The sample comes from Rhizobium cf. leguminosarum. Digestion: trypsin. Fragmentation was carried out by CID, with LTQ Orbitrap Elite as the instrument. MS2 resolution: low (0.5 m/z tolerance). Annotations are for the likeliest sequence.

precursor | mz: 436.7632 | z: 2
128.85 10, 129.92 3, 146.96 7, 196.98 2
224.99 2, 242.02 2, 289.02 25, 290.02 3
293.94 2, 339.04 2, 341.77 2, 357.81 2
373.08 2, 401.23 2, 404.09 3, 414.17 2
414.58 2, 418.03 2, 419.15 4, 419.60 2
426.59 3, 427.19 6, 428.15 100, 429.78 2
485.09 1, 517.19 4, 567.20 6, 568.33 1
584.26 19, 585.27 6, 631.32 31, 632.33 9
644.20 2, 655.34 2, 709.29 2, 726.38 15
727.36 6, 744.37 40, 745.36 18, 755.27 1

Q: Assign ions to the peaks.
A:
ion	m/z
y1	146.96
y3	289.02
y4	404.09
y5	517.19
y6	631.32
y7	744.37
b2	242.02
b5	584.26
b6	655.34
b7	726.38
b2-NH3	224.99
b5-NH3	567.20
p-H2O 2+	428.15
b5-NH3 iso1	568.33
b5 iso1	585.27
y6 iso1	632.33
y7 iso1	745.36

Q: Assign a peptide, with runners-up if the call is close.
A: KLNIDAAK [99%]

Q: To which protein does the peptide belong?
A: Beta-ketoacyl-[acyl-carrier-protein] synthase III (fabH, A0A2K9Z0M9, Rhizobium leguminosarum), residues 271 to 278; the same sequence is also encoded elsewhere (other genes: 2).

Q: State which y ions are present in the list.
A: y1, y3, y4, y5, y6 and y7.

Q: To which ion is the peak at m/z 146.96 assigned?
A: It is y1 at m/z 146.96: the last residue (K), charge 1+.